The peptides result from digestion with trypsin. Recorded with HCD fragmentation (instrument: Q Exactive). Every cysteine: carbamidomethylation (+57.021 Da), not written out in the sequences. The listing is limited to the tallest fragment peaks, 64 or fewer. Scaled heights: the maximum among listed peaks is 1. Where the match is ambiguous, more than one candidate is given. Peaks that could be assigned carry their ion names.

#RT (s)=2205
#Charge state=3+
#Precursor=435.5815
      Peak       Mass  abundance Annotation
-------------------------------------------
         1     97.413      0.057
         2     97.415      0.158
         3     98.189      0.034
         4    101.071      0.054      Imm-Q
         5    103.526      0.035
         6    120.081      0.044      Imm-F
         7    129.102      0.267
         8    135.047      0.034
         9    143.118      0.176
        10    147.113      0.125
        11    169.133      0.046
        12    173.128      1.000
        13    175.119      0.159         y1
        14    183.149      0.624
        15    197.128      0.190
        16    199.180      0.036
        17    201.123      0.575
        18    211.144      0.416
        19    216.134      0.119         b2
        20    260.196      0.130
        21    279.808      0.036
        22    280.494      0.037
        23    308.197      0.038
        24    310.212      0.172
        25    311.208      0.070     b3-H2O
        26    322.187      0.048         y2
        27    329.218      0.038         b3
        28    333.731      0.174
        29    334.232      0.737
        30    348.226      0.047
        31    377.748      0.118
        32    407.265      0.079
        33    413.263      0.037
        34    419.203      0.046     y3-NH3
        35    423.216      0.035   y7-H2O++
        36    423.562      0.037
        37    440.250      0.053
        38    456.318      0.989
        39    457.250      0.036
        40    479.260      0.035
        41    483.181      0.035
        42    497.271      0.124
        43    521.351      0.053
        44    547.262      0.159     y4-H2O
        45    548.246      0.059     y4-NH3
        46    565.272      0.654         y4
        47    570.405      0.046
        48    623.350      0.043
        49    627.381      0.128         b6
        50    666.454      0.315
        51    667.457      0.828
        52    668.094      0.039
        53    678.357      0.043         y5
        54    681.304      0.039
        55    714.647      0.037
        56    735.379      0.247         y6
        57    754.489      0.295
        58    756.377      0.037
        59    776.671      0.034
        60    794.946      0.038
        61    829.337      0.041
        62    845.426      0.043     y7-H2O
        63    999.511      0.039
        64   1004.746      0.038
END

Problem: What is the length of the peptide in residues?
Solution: A total of 11 residues.

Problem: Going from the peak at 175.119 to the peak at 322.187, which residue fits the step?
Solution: Delta = 147.068; match: phenylalanine (F) (residue mass 147.068).

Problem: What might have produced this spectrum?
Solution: SKLLQGIENFR
Chance of being right: 99%

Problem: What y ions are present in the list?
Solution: y1, y2, y4, y5 and y6.

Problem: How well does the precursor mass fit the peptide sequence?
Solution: Against the calculated m/z of 435.5822, the error is -1.7 ppm.

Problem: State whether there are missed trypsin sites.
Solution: 1 skipped, after K2.